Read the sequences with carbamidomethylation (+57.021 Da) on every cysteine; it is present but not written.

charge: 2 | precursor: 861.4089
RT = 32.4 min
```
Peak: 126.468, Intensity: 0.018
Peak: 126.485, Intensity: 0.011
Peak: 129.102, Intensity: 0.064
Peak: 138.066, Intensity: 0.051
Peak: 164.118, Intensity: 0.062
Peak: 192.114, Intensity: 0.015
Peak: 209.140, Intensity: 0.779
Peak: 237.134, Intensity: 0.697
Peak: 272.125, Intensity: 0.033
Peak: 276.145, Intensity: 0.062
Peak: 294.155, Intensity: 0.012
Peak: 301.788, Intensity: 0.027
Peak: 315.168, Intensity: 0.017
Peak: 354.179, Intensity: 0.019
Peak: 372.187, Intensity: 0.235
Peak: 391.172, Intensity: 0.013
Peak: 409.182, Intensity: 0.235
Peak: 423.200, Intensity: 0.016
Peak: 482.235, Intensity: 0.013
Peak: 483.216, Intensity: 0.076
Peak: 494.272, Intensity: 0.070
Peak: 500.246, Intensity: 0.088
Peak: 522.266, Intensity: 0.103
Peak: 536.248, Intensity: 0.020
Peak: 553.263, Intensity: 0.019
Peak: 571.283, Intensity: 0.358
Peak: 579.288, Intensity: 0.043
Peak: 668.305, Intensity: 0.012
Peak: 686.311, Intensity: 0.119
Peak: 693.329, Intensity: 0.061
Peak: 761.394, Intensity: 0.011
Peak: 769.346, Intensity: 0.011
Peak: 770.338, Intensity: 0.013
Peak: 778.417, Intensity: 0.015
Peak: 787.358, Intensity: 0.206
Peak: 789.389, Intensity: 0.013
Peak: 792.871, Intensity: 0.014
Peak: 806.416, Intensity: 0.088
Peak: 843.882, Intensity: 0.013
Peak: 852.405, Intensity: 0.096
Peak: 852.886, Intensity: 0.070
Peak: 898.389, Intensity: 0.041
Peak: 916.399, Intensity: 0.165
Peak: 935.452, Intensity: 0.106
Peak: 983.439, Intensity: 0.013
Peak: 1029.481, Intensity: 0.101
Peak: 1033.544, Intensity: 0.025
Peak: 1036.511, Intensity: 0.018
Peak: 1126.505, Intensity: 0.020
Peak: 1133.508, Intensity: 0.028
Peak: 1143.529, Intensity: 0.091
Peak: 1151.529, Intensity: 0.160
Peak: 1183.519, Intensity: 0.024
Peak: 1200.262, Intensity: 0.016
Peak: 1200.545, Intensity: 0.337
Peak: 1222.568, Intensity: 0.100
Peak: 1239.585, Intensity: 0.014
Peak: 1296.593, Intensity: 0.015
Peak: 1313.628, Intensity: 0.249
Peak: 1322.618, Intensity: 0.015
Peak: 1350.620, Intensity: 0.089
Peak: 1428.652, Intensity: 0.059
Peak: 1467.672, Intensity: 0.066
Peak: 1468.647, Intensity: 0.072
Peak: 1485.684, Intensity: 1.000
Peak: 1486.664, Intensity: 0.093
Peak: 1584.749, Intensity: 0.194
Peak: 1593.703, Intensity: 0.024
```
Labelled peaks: y3 +N[Ammonia-loss]AK (315.17) | y4 +G (372.19) | y5 +Q (500.25) | y6 +A (571.28) | y7 +D (686.31) | y8 +T (787.36) | y9 +E (916.40) | y10 +L (1029.48) | y11 +N (1143.53) | y12 +G (1200.55) | y13 +L (1313.63) | y14 +D (1428.65) | y15 +G (1485.68) | y16 +V (1584.75) | y16++ (792.87) | b2 +HV (237.13) | b3 +G (294.16) | b4 +D (409.18) | b5 +L (522.27) | b6 +G (579.29) | b7 +N (693.33) | b8 +L (806.42) | b9 +E (935.45) | b10 +T (1036.51) | b11 +D (1151.53) | b12 +A (1222.57) | b13 +Q (1350.62) | y1-H2O (129.10) | y4-H2O (354.18) | y5-NH3 (483.22) | y7-H2O (668.31) | y8-H2O (769.35) | y8-NH3 (770.34) | y9-H2O (898.39) | y11-NH3 (1126.51) | y12-NH3 (1183.52) | y13-NH3 (1296.59) | y15-H2O (1467.67) | y15-NH3 (1468.65) | b3-H2O (276.15) | b4-H2O (391.17) | b8-NH3 (789.39) | b11-H2O (1133.51) | b15-H2O (1486.66) | a2 (209.14) | a5 (494.27) | a8 (778.42) | precursor-H2O++ (852.41) | precursor-NH3++ (852.89) | internal-VGD (272.13)
Best hit: HVGDLGNLETDAQGN[Ammonia-loss]AK
Match probability: 75%

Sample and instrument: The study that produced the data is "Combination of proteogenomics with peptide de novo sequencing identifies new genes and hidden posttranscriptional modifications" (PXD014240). Sample: Sordaria macrospora. Experimental condition: strain: R19027 (wild type); genotype: wild type; genome: PRJNA391581; material: mycelium; time: 7 days; medium: BMM liquid medium; method: trypsin digestion, pH 8. Enzyme: trypsin.